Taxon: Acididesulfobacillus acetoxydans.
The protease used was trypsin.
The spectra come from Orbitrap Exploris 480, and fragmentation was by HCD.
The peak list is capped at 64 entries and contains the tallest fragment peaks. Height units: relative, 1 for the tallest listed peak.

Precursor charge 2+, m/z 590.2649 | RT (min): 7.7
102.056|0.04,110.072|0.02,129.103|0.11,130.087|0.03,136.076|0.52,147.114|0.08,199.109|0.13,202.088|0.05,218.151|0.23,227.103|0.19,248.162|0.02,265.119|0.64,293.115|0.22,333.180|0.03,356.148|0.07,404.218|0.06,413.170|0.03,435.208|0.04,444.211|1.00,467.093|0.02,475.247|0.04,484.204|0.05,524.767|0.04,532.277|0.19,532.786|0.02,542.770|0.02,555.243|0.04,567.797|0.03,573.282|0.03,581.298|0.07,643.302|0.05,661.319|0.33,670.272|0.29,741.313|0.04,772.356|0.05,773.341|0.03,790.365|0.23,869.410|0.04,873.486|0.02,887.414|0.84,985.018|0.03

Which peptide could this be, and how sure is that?
YEPEEGAADAK
Certainty: very high

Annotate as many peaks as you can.
- 102.06: imm(E)
- 129.10: y1-H2O
- 130.09: y1-NH3
- 136.08: imm(Y)
- 147.11: y1
- 199.11: int(EP-CO)
- 218.15: y2
- 227.10: int(EP)
- 265.12: a2
- 293.12: b2
- 333.18: y3
- 356.15: int(EPE)
- 404.22: y4
- 413.17: int(PEEG)
- 435.21: y9-H2O²⁺
- 444.21: y9²⁺
- 484.20: int(PEEGA)
- 532.28: y6
- 555.24: int(PEEGAA)
- 643.30: y7-H2O
- 661.32: y7
- 772.36: y8-H2O
- 773.34: y8-NH3
- 790.37: y8
- 869.41: y9-H2O
- 887.41: y9

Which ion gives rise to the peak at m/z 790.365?
m/z 790.365, ion y8, the last 8 residues (EEGAADAK), charge 1+.